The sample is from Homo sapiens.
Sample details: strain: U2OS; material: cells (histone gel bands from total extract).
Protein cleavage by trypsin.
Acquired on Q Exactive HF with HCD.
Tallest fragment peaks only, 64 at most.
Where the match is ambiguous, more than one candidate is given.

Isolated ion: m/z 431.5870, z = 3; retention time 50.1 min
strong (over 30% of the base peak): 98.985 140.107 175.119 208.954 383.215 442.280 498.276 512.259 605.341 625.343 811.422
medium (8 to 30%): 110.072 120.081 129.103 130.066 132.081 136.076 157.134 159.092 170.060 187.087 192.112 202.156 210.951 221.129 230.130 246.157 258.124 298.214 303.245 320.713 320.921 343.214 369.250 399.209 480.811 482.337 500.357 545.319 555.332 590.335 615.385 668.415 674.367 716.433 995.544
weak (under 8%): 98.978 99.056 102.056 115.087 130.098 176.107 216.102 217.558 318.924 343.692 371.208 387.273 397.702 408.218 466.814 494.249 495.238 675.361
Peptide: IK(+56.03)K(+56.03)WLEHAR
Est. probability: 90%
Error: -0.7 ppm
Backbone bonds with an ion: 8 of 8
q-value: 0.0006
Protein's organism: Homo sapiens
Residues the ladder does not order: none
Assignments:
102.056 Imm-E
110.072 Imm-H
159.092 Imm-W
175.119 y1
192.112 y3^2
246.157 y2
298.214 b2
383.215 y3
397.702 y6-17^2
482.337 b3
494.249 y4-18
498.276 y7^2
512.259 y4
555.332 internal K(+56.03)K(+56.03)W
590.335 y8^2
625.343 y5
668.415 b4
811.422 y6
995.544 y7